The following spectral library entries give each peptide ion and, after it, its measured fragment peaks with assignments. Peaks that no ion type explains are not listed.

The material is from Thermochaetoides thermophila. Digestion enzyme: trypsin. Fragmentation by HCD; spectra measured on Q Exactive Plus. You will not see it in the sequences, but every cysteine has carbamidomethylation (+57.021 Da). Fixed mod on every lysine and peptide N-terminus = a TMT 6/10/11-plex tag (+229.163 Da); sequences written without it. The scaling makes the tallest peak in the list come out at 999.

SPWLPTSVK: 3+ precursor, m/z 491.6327
159.091	30	imm W
171.112	159	PT-CO internal
181.097	53	PT-H2O internal
199.107	88	PT internal
230.169	170	cleaved tag
256.144	12	PW-CO internal
268.128	65	PTS-H2O internal
284.139	35	PW internal
286.139	14	PTS internal
289.206	31	a1
317.201	260	b1
371.736	19	y5-H2O++
376.274	434	y1
380.740	133	y5++
386.259	13	a2
414.254	22	b2
475.343	224	y2
544.365	25	y3-H2O
562.375	558	y3
572.338	329	a3
600.333	999	b3
645.411	37	y4-H2O
663.422	401	y4
685.422	256	a4
713.417	592	b4
742.464	152	y5-H2O
760.474	502	y5
Posterior probability: 0.99

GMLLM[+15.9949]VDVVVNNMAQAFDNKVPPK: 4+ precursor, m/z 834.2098
120.080	40	imm F
187.106	49	VD-CO internal
199.143	33	VV internal
200.102	35	AQ internal
215.102	59	VD internal
229.091	49	NN internal
230.170	141	cleaved tag
285.693	95	y3++
328.160	47	VNN internal
360.132	32	NNM internal
362.136	95	M[+15.9949]VD internal
376.274	407	y1
473.326	184	y2
531.314	145	b3
570.379	999	y3
628.387	75	y7++
644.398	431	b4
669.448	81	y4
701.924	151	y8++
734.403	34	FDNK internal
737.446	176	y9++
791.434	294	b5
801.472	148	y10++
801.973	168	y10++ iso1
828.482	48	y11-NH3++
836.991	374	y11++
890.498	75	b6
902.512	178	y12++
941.531	57	b7-CH4SO
959.533	97	y13++
960.034	145	y13++ iso1
1005.528	481	b7
1008.046	104	y14-NH3++
1016.554	267	y14++
1040.599	37	b8-CH4SO
1057.571	100	y15-NH3++
1066.090	178	y15++
1076.600	58	a8
1104.599	334	b8
1115.620	40	y16++
1116.117	73	y16++ iso1
1139.666	54	b9-CH4SO
1203.665	187	b9
1302.730	70	b10
Posterior probability: 0.99

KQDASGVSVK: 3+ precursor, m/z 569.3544
230.170	416	cleaved tag
294.216	67	b1++
358.245	47	b2++
376.274	352	y1
415.759	999	b3++
451.277	120	b4++
475.343	133	y2
494.792	190	b5++
523.304	347	b6++
544.365	46	y3-H2O
562.375	466	y3
563.680	323	precursor-NH3+++
572.837	334	b7++
587.426	54	b1
607.352	99	b8-H2O++
616.354	187	b8++
656.884	88	b9-H2O++
661.442	71	y4
665.890	96	b9++
718.466	168	y5
805.497	156	y6
830.514	65	b3
876.534	571	y7
988.578	29	b5
991.561	59	y8
1045.600	56	b6
1119.623	59	y9
1144.677	73	b7
1231.700	38	b8
Posterior probability: 0.90

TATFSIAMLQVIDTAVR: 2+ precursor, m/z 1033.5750
120.080	382	imm F
175.118	386	y1
230.169	837	cleaved tag
257.160	83	y2-NH3
303.222	105	a1
331.217	360	b1
402.253	291	b2
446.271	999	y4
475.307	134	a3
503.301	356	b3
561.296	134	y5
622.373	130	a4
650.371	174	b4
709.410	92	a5
737.403	497	b5
773.449	157	y7
822.489	110	a6
832.475	105	b6-H2O
850.486	268	b6
868.470	155	y16++
901.506	228	y8
921.522	480	b7
1014.593	157	y9
1024.573	344	precursor-H2O++
1052.563	301	b8
1145.629	224	y10
1165.648	208	b9
1216.665	600	y11
1293.705	201	b10
1329.752	164	y12
1392.782	83	b11
1416.790	248	y13
1563.849	101	y14
1564.860	124	y14 iso1
1620.885	192	b13
1664.898	108	y15
1665.900	142	y15 iso1
Posterior probability: 0.99

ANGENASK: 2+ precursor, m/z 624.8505
230.170	999	cleaved tag
273.210	121	a1
301.206	222	b1
358.264	150	y1-H2O
376.274	239	y1
463.306	151	y2
534.346	168	y3
601.310	157	b4
615.844	295	precursor-H2O++
616.339	538	precursor-NH3++
648.385	242	y4
715.355	121	b5
786.398	119	b6
834.453	105	y6
873.422	196	b7
948.492	269	y7
Posterior probability: 0.99